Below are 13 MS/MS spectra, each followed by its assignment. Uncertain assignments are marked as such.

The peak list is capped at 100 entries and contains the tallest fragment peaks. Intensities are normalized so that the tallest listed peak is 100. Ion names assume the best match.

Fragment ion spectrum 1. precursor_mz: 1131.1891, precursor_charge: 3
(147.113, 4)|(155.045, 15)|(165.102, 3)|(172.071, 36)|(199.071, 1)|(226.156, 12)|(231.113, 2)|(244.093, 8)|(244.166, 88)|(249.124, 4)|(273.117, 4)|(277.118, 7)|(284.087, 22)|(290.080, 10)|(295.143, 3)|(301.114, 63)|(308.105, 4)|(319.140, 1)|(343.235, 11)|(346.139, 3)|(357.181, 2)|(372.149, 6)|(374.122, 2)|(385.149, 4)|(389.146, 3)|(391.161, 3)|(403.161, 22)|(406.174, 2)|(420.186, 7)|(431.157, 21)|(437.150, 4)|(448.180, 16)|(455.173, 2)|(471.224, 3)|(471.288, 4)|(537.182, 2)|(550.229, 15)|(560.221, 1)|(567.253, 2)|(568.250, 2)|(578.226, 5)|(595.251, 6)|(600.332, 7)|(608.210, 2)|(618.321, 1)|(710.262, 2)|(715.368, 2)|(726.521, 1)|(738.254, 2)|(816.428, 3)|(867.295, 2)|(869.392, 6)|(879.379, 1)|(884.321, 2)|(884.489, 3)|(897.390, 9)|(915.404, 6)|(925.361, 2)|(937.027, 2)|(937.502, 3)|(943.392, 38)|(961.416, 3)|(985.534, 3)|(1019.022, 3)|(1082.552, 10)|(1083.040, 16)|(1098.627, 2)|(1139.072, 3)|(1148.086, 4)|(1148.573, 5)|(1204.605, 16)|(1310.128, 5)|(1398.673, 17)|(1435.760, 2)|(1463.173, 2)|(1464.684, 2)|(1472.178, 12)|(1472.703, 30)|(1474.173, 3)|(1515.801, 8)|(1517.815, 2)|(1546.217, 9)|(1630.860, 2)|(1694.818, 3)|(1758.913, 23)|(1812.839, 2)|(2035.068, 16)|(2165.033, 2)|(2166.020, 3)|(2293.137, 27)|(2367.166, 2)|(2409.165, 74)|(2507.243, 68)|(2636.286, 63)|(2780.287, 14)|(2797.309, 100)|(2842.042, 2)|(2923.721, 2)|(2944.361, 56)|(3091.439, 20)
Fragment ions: y_1 at 147.113, y_2 at 244.166, y_3 at 343.235, y_4 at 471.288, y_5 at 600.332, y_8 at 884.489, y_9 at 985.534, y_10 at 1098.627, y_13 at 1515.801, y_14 at 1630.860, y_15 at 1758.913, y_17 at 2035.068, y_18^2+ at 1082.552, y_19 at 2293.137, y_20^2+ at 1204.605, y_21 at 2507.243, y_22 at 2636.286, y_23^2+ at 1398.673, y_24^2+ at 1472.178, b_2 at 172.071, b_3 at 301.114, b_4 at 448.180, b_5 at 595.251, b_7 at 884.321, y_2-18 at 226.156, y_22-17^2+ at 1310.128, y_24-18^2+ at 1463.173, b_2-17 at 155.045, b_3-17 at 284.087, b_4-17 at 431.157, b_5-17 at 578.226, b_6-17 at 738.254, b_7-17 at 867.295, a_3 at 273.117, a_4 at 420.186, a_5 at 567.253, internal-NE at 244.093, internal-EF-28 at 249.124, internal-EF at 277.118, internal-C[Carbamidomethyl]E at 290.080, internal-FF at 295.143, internal-FC[Carbamidomethyl] at 308.105, internal-NEQ at 372.149, internal-DEE at 374.122, internal-C[Carbamidomethyl]EV at 389.146, internal-NEF at 391.161, internal-FC[Carbamidomethyl]E at 437.150, internal-FFC[Carbamidomethyl] at 455.173, internal-DEEY at 537.182
Sequence: GNEFFC[Carbamidomethyl]EVDEEYIQDRFNLTGLNEQVPK selected as M+1 [confident, 99%]

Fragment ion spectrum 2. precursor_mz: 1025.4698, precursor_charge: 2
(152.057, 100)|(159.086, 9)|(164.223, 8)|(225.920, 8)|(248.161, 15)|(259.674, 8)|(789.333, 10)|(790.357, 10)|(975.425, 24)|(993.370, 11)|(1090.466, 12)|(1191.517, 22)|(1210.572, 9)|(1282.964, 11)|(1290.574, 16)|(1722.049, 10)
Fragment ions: y_7 at 789.333, y_8 at 975.425, y_9 at 1090.466, y_10 at 1191.517, y_11 at 1290.574
Sequence: VVGC[Carbamidomethyl]SSAVVTN[Deamidated]WGNEEQGR [fairly confident, 85%]

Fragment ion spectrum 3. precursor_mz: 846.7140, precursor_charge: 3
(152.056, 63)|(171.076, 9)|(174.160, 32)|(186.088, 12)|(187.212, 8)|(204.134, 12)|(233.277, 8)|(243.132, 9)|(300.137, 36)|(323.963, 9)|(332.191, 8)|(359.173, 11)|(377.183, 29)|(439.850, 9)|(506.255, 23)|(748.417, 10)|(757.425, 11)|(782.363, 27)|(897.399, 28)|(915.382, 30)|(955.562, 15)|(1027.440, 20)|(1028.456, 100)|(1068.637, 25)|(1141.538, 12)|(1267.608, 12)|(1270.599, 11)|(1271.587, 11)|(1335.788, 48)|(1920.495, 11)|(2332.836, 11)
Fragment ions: y_2 at 204.134, y_4 at 332.191, y_6 at 506.255, y_8 at 782.363, y_9 at 897.399, b_2 at 243.132, b_7 at 915.382, b_8 at 1028.456, b_9 at 1141.538, b_10 at 1270.599, internal-GAG at 186.088
Sequence: EIET[Formyl]YHNLLEGGQEDFESSGAGK [doubtful, 30%]; alternatively [Formyl]-EIETYHNLLEGGQEDFESSGAGK [doubtful, 5%]
Positional isomers that this scan does not fully resolve.

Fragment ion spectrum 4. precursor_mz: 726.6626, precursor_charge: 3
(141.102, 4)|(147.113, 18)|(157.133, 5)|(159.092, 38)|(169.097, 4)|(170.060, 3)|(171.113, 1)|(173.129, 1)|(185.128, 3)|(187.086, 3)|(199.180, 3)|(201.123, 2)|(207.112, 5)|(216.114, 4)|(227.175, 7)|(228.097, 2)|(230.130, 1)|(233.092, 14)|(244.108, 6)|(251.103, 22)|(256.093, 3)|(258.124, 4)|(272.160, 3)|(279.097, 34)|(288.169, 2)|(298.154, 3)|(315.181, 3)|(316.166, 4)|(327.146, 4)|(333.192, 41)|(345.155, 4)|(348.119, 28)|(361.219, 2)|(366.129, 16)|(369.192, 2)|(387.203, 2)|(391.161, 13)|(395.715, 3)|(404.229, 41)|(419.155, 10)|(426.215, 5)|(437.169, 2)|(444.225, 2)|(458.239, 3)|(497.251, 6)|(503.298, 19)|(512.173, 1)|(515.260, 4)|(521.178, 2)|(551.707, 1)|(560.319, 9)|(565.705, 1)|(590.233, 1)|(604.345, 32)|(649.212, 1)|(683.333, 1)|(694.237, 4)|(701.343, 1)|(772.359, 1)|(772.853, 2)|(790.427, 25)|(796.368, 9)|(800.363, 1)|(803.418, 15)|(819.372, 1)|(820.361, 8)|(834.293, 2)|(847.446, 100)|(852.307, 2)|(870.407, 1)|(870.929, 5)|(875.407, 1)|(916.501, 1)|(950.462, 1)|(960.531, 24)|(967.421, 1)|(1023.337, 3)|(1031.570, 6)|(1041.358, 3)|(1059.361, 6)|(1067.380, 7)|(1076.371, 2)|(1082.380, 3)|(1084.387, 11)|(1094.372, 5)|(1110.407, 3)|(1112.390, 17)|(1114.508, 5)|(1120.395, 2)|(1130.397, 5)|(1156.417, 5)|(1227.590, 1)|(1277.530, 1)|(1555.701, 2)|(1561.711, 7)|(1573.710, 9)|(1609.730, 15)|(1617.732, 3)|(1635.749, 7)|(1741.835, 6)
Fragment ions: y_1 at 147.113, y_2 at 333.192, y_3 at 404.229, y_4 at 503.298, y_5 at 604.345, y_6 at 790.427, y_6^2+ at 395.715, y_7 at 847.446, y_8 at 960.531, y_9 at 1031.570, y_15 at 1573.710, b_2 at 279.097, b_3 at 366.129, b_4 at 437.169, y_2-18 at 315.181, y_2-17 at 316.166, y_3-17 at 387.203, y_15-18 at 1555.701, b_3-18 at 348.119, b_4-18 at 419.155, a_2 at 251.103, internal-AP-28 at 141.102, internal-AL-28 at 157.133, internal-AP at 169.097, internal-LG at 171.113, internal-TV-28 at 173.129, internal-AL at 185.128, internal-TV at 201.123, internal-GW-28 at 216.114, internal-AW-28 at 230.130, internal-GW at 244.108, internal-AW at 258.124, internal-TVA at 272.160, internal-GWT-18 at 327.146, internal-GWT at 345.155, internal-GWTV at 444.225, internal-LGWT at 458.239, immonium W at 159.092
Sequence: YDSAPATDGSGTALGWTVAWK + an aluminium ion in place of three protons (+23.958 Da) (site open) [fairly confident, 90%]

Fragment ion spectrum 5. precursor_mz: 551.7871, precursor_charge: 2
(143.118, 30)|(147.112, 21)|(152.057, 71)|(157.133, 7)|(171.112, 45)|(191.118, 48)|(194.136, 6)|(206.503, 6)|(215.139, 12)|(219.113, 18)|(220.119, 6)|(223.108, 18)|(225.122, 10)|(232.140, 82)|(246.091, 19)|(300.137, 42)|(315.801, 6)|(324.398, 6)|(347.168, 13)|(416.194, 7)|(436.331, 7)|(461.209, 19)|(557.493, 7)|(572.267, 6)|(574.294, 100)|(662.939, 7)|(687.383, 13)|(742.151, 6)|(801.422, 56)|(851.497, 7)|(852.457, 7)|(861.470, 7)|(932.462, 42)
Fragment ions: y_2 at 232.140, y_3 at 347.168, y_4 at 461.209, y_5 at 574.294, y_6 at 687.383, y_7 at 801.422, y_8 at 932.462, b_2 at 171.112, b_4 at 416.194, a_2 at 143.118, internal-MN at 246.091
Sequence: VAMNILNN[Deamidated]GR [confident, 99%]

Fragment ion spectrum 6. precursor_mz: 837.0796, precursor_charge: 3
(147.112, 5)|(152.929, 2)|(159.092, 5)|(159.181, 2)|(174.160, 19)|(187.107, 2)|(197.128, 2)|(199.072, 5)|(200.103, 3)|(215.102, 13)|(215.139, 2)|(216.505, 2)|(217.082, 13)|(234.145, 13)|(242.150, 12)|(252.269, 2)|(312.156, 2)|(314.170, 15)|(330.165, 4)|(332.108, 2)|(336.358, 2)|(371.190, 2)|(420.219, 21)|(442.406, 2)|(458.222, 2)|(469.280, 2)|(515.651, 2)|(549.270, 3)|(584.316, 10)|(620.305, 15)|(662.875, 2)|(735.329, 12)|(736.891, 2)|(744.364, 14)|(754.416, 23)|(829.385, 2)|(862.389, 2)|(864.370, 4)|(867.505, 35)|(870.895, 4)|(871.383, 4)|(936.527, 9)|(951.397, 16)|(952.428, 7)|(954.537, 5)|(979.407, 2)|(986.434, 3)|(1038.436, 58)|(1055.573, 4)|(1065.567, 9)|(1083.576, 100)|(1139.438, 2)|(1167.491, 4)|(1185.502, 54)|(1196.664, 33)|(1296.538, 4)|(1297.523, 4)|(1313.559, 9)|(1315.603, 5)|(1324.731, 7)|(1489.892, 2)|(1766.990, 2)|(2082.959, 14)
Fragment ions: y_1 at 147.112, y_2 at 234.145, y_3 at 420.219, y_4 at 549.270, y_5 at 620.305, y_6 at 735.329, y_7 at 864.370, y_8 at 951.397, y_9 at 1038.436, y_10 at 1185.502, y_11 at 1313.559, b_2 at 200.103, b_4 at 469.280, b_5 at 584.316, b_7 at 754.416, b_8 at 867.505, b_9 at 954.537, b_10 at 1083.576, b_11 at 1196.664, b_12 at 1324.731, y_10-18 at 1167.491, y_11-17 at 1296.538, b_9-18 at 936.527, b_10-18 at 1065.567, internal-SE-18 at 199.072, internal-SE at 217.082, internal-QI at 242.150, internal-ISE-18 at 312.156, internal-ISE at 330.165, internal-SED at 332.108, internal-EIQ at 371.190, internal-SEIQ at 458.222, immonium W at 159.092
Sequence: AQIRN[Deamidated]GLISEIQFSSEDAEWSK [confident, 98%]

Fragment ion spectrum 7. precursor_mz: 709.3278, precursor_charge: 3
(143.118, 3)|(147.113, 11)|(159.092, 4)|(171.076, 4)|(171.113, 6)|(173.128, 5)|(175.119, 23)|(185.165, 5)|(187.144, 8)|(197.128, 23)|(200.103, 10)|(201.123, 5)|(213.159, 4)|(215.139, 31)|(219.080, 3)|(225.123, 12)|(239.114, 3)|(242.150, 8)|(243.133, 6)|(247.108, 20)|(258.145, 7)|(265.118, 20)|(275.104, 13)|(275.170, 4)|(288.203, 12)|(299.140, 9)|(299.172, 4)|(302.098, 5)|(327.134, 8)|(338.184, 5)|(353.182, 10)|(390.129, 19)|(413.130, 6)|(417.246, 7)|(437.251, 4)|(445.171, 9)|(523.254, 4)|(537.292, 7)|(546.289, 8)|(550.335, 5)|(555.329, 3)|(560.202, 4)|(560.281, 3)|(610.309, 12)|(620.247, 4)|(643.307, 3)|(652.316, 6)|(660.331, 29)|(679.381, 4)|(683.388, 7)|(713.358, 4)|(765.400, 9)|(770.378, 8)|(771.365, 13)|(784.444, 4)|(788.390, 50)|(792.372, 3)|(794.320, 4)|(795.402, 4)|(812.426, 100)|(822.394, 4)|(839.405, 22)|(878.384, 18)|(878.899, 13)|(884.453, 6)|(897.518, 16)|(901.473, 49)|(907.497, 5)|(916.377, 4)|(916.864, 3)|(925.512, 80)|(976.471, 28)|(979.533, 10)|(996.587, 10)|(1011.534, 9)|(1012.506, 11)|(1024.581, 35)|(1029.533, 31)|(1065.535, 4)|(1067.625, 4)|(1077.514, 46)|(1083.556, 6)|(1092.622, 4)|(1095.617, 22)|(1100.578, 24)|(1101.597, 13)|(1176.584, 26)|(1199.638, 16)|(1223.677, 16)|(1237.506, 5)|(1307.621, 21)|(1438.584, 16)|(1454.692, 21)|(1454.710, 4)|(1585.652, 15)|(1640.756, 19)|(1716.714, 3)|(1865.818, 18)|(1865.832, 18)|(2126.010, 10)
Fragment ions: y_1 at 175.119, y_2 at 338.184, y_3 at 437.251, y_4 at 550.335, y_5 at 679.381, y_6 at 839.405, y_7 at 976.471, y_8 at 1077.514, y_9 at 1176.584, y_10 at 1307.621, y_11 at 1454.692, y_12^2+ at 792.372, y_13 at 1640.756, b_2 at 243.133, y_15-18 at 1865.832, b_2-18 at 225.123, b_3-18 at 353.182, a_2 at 215.139, internal-N[Deamidated]GE at 302.098
Sequence: ELQN[Deamidated]GEFMVTHC[Carbamidomethyl]EIVYR [confident, 98%]

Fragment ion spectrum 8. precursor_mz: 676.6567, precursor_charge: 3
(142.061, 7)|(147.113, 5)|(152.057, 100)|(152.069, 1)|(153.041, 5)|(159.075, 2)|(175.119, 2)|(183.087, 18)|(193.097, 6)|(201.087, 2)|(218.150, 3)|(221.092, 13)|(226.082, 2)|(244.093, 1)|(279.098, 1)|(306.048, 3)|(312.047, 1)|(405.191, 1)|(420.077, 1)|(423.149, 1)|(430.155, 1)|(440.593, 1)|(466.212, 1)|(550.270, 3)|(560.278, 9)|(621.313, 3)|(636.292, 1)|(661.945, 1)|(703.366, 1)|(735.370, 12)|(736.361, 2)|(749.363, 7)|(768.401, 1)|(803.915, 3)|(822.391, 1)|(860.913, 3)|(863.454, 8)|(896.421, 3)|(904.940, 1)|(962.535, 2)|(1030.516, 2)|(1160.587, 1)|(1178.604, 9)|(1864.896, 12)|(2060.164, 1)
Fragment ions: y_1 at 147.113, y_2 at 218.150, y_6 at 735.370, y_7 at 863.454, y_8 at 962.535, y_10 at 1178.604, y_12^2+ at 703.366, y_15^2+ at 860.913, y_17 at 1864.896, b_2 at 221.092, b_4 at 423.149, y_10-18 at 1160.587, a_2 at 193.097, internal-DAEN at 430.155
Sequence: YGSDAENIST[Formyl]VKPEQYAK [tentative, 45%]; alternatively YGSDAENIS[Formyl]TVKPEQYAK [tentative, 45%]
Positional isomers that this scan does not fully resolve.

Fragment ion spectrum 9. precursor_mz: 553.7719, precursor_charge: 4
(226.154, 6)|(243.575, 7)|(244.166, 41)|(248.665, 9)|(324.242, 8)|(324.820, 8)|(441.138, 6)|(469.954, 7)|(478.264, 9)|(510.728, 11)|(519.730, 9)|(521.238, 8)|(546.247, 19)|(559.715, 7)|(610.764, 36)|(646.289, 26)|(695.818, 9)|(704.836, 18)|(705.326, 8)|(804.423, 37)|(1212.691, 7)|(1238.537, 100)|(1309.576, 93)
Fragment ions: y_2 at 244.166, y_4 at 478.264, y_7 at 804.423, b_8^2+ at 519.730, b_10 at 1238.537, b_11 at 1309.576, b_12^2+ at 704.836, y_2-18 at 226.154, b_8-18^2+ at 510.728, b_9-18^2+ at 546.247, b_10-18^2+ at 610.764, b_11-18^2+ at 646.289, b_12-18^2+ at 695.818
Sequence: ESDELRH[Carbamidomethyl]NAEAVPTQYAPK [doubtful, 15%]; alternatively [Carbamidomethyl]-ESDELRHNAEAVPTQYAPK [doubtful, 15%]
Positional isomers that this scan does not fully resolve.

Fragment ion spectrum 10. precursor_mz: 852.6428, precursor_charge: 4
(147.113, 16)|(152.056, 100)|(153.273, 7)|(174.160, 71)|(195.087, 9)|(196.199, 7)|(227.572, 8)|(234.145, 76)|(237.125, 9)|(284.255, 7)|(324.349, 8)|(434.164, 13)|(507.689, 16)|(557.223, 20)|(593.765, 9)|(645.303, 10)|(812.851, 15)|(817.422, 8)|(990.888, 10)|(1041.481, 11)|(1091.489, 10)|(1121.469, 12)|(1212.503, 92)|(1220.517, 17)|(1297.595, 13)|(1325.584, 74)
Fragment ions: y_1 at 147.113, y_2 at 234.145, y_18^2+ at 1041.481, b_2 at 195.087, b_9^2+ at 507.689, b_10^2+ at 557.223, b_11 at 1212.503, b_12 at 1325.584, b_15^2+ at 812.851, a_12 at 1297.595
Sequence: HGDDC[Carbamidomethyl]SARDVVIPSDSEQNTYDVRDLIDSK selected as M+1 [fairly confident, 90%]

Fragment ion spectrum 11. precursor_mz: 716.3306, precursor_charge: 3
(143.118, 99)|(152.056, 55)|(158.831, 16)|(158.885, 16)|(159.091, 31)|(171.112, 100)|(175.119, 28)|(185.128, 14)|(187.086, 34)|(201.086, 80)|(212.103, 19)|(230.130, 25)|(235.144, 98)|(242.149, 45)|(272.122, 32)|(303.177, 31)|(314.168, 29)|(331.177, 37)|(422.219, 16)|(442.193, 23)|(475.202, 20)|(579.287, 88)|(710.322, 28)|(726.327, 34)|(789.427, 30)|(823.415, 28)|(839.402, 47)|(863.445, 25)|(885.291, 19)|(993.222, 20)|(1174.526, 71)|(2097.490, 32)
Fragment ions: y_1 at 175.119, y_2 at 303.177, y_4 at 579.287, y_5 at 726.327, y_6 at 839.402, y_9 at 1174.526, b_2 at 171.112, b_3 at 242.149, a_2 at 143.118, precursor-18^3+ at 710.322, internal-IA at 185.128, internal-AE at 201.086, internal-AAE at 272.122, internal-AEI at 314.168
Sequence: AVAEIAAESMN[Deamidated]GYLM[Oxidation]FEQR [fairly confident, 90%]

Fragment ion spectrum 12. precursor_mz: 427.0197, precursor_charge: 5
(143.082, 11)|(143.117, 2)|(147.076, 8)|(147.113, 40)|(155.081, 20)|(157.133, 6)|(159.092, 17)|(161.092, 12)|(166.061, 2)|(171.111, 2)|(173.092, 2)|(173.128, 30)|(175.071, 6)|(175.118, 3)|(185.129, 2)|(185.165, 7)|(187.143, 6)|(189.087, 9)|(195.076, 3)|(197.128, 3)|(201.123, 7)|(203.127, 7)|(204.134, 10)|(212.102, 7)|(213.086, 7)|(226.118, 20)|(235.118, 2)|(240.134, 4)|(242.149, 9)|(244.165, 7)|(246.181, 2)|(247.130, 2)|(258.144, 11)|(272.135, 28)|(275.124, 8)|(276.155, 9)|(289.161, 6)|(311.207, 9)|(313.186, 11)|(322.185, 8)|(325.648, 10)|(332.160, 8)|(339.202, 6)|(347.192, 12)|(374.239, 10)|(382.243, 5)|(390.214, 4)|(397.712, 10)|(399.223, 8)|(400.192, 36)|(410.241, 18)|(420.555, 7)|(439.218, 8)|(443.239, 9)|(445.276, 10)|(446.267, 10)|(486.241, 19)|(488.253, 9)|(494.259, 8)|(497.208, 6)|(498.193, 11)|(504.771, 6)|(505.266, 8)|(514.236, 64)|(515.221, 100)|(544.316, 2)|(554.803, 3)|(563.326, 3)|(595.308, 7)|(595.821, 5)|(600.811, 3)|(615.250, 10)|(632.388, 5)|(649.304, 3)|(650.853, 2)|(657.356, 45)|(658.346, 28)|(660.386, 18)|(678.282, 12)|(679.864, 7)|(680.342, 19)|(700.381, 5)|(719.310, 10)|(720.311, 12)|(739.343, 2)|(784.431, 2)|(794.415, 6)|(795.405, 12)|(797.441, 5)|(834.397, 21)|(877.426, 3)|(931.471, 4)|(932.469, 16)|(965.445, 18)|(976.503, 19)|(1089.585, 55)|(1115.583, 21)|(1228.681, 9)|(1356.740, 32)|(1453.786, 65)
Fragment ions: y_1 at 147.113, y_2 at 276.155, y_3 at 347.192, y_6 at 657.356, y_7 at 794.415, y_7^2+ at 397.712, y_8 at 931.471, y_10 at 1115.583, y_11 at 1228.681, y_13 at 1356.740, y_14 at 1453.786, b_2 at 272.135, b_3 at 400.192, b_4 at 515.221, b_5 at 678.282, b_11^2+ at 600.811, y_2-18 at 258.144, b_4-18 at 497.208, b_4-17 at 498.193, b_15-18^2+ at 834.397, internal-PGA at 226.118, internal-GAI at 242.149, internal-GAIA at 313.186, internal-AIH at 322.185, internal-PGAI at 339.202, internal-PGAIA at 410.241
Sequence: RDQN[Deamidated]YPGAIAIHHPNVAEK [fairly confident, 95%]

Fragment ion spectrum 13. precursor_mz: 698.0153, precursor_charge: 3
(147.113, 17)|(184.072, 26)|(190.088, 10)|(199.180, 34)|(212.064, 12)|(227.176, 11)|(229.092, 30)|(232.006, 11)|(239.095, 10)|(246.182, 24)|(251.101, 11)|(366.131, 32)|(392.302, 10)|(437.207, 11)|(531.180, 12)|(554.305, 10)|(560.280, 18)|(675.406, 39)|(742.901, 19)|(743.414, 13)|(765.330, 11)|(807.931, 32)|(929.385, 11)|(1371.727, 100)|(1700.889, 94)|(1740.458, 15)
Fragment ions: y_1 at 147.113, y_2 at 246.182, y_13 at 1371.727, y_14^2+ at 742.901, y_16 at 1700.889, b_2 at 229.092, b_2-17 at 212.064, internal-YS at 251.101
Sequence: NNYSEITASGLRPT[Formyl]GQEVK [doubtful, 10%]; alternatively NNYSEITAS[Formyl]GLRPTGQEVK [doubtful, 10%]; alternatively NNYSEIT[Formyl]ASGLRPTGQEVK [doubtful, 10%]
Positional isomers that this scan does not fully resolve.

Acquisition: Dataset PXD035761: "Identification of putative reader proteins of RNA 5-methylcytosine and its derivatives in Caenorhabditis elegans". The sample was obtained from Caenorhabditis elegans. The digestion used trypsin. The peptides were measured on Q Exactive. Where isotope peaks gave a fragment's charge, it was converted to its singly charged m/z.